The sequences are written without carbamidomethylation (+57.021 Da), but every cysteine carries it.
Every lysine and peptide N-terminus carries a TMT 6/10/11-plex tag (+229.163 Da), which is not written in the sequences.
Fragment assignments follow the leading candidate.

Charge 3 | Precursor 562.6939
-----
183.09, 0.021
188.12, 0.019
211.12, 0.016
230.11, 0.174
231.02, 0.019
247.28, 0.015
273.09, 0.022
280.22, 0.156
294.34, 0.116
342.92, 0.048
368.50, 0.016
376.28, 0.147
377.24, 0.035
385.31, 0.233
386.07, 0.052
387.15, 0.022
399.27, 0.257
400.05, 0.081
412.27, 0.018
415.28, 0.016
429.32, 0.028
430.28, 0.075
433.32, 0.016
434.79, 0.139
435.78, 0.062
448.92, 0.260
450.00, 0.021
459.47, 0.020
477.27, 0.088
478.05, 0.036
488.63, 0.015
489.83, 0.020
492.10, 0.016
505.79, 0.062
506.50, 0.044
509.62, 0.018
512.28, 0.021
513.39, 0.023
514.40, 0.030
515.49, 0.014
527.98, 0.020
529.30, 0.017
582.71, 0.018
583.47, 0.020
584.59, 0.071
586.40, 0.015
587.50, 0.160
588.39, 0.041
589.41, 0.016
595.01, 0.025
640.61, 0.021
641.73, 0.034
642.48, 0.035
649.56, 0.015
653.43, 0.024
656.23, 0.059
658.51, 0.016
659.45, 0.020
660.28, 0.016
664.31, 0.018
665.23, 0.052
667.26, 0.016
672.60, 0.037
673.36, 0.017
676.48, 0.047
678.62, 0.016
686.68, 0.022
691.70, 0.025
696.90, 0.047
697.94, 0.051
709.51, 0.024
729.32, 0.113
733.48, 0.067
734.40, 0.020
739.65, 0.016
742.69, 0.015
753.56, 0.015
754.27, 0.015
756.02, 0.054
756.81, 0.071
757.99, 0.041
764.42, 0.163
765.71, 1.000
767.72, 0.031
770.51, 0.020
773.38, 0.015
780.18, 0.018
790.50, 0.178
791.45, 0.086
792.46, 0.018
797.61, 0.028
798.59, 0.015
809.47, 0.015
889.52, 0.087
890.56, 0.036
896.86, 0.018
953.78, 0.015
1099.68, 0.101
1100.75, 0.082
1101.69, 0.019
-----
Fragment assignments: 448.92 is b4^2, 399.27 is b3^2, 790.50 is y5, 587.50 is b1, 376.28 is y1, 294.34 is b1^2, 1099.68 is y8, 477.27 is b5^2, 889.52 is y6, 791.45 is y5 M+1, 1100.75 is y8 M+1, 733.48 is y4, 505.79 is b6^2, 342.92 is b2^2, 676.48 is y3, 588.39 is b1 M+1, 890.56 is y6 M+1, 377.24 is y1 M+1, 797.61 is b3, 659.45 is y3-17, 734.40 is y4 M+1, 798.59 is b3 M+1
Rank 1: KPIVGGNWK
Estimated probability: 0.99
Formula: C71[13C]12H135N16[15N]3O17
Calculated monoisotopic mass: 1685.0597 Da
Precursor error: +0.1 ppm
Bond coverage: 7 of 8
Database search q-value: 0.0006
From protein: Triosephosphate isomerase (PCAL00307_LOCUS16096, A0A6S8WJ51)
Measured neutral mass: 1685.060 Da
Order not fixed by the main ion series: N7-W8

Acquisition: Sample: Pelagomonas calceolata. Cell pellets lysed, proteins reduced, alkylated, trypsin digested, C18 desalted, TMT10plex labelled with pooled reference channels, five sets fractionated by high-pH C18 and analysed on an LTQ Orbitrap Velos. Conditions of this sample: strain: CCMP1756; material: cells; medium: Aquil synthetic seawater; mixed conditions: iron replete, deplete and resupply at high and low light, day and night, plus pooled reference; fraction: 4. Protease for the digest: trypsin. Tandem mass spectra were obtained on LTQ Orbitrap Velos by means of CID fragmentation. Expect fragment mass errors of up to 0.5 m/z.